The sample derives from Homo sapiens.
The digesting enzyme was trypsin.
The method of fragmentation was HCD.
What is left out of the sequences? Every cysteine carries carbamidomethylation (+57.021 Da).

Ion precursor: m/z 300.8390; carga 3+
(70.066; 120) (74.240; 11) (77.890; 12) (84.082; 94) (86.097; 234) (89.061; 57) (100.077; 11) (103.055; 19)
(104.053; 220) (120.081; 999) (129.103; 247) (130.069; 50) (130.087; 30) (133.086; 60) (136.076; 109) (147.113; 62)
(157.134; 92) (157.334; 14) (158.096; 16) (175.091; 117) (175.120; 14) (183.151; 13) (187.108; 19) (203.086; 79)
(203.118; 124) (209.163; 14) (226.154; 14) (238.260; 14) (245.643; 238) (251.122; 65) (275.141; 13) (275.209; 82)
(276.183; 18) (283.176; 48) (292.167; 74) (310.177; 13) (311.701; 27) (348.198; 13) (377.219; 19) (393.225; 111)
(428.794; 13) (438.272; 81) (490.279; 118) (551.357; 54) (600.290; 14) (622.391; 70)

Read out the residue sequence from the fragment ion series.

Neutral precursor mass: 899.495 Da, from m/z 300.8390 at charge 3+.

y series (read from the C-terminus; start 19.018, water plus a proton):
y1 147.113: +128.095 = K
y2 275.209: +128.096 = K
y3 438.272: +163.063 = Y
y4 551.357: +113.085 = L/I
y5 622.391: +71.034 = A
Delta (MH+ - last y): 278.11 = perhaps F + M (order unknown)

These steps get as far as (278.11 Da)ALYKK, leaving the gaps open. Read L as L or I.

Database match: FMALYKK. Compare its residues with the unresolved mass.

278.11 = FM (calculated 278.109)
Peptide mass: 899.494 Da (calculated).

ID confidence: high
Peaks accounted for: 84.082 is Imm-K-NH3; 86.097 is Imm-L/I; 104.053 is Imm-M; 120.081 is Imm-F; 129.103 is y1-H2O; 130.087 is y1-NH3; 136.076 is Imm-Y; 147.113 is y1; 175.091 is MA-CO internal; 203.086 is MA internal; 251.122 is a2; 275.209 is y2; 276.183 is y4(2+); 292.167 is YK internal; 311.701 is y5(2+); 377.219 is y6(2+); 438.272 is y3; 551.357 is y4; 622.391 is y5